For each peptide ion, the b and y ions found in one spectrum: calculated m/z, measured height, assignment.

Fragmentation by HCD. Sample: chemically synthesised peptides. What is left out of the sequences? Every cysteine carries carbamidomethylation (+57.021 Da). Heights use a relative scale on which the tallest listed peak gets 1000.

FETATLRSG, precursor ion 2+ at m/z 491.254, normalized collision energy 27
163.071: 12 (y2)
267.156: 5 (y5^2+)
277.118: 384 (b2)
319.172: 39 (y3)
353.198: 19 (y7^2+)
378.166: 60 (b3)
410.222: 6 (b7^2+)
432.257: 68 (y4)
449.203: 8 (b4)
533.304: 221 (y5)
550.251: 7 (b5)
604.341: 226 (y6)
705.389: 1000 (y7)
819.436: 11 (b7)
834.432: 124 (y8)

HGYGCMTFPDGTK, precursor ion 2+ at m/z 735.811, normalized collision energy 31
147.113: 186 (y1)
195.088: 749 (b2)
248.160: 98 (y2)
305.182: 586 (y3)
358.151: 221 (b3)
404.149: 28 (b7^2+)
415.172: 74 (b4)
420.209: 73 (y4)
517.262: 1000 (y5)
575.203: 109 (b5)
612.234: 13 (b11^2+)
664.330: 191 (y6)
706.244: 112 (b6)
765.378: 132 (y7)
807.291: 162 (b7)
896.418: 94 (y8)
954.360: 362 (b8)
1051.412: 17 (b9)
1056.449: 58 (y9)
1113.470: 263 (y10)
1166.439: 205 (b10)
1223.461: 50 (b11)
1276.534: 273 (y11)
1324.509: 47 (b12)
1333.555: 391 (y12)

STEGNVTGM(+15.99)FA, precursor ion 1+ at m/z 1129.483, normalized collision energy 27
237.123: 150 (y2)
384.159: 361 (y3)
441.180: 176 (y4)
489.194: 286 (b5)
542.228: 1000 (y5)
588.262: 925 (b6)
641.296: 349 (y6)
689.310: 572 (b7)
746.332: 215 (b8)
755.339: 115 (y7)
812.361: 387 (y8)
893.367: 624 (b9)
941.403: 261 (y9)
1040.435: 362 (b10)

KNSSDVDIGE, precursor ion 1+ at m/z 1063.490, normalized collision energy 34
148.060: 8 (y1)
205.082: 46 (y2)
243.145: 208 (b2)
318.166: 32 (y3)
330.177: 137 (b3)
417.209: 64 (b4)
433.193: 36 (y4)
532.236: 625 (b5)
631.305: 510 (b6)
746.332: 1000 (b7)
821.352: 13 (y8)
859.416: 382 (b8)
916.437: 57 (b9)
935.395: 9 (y9)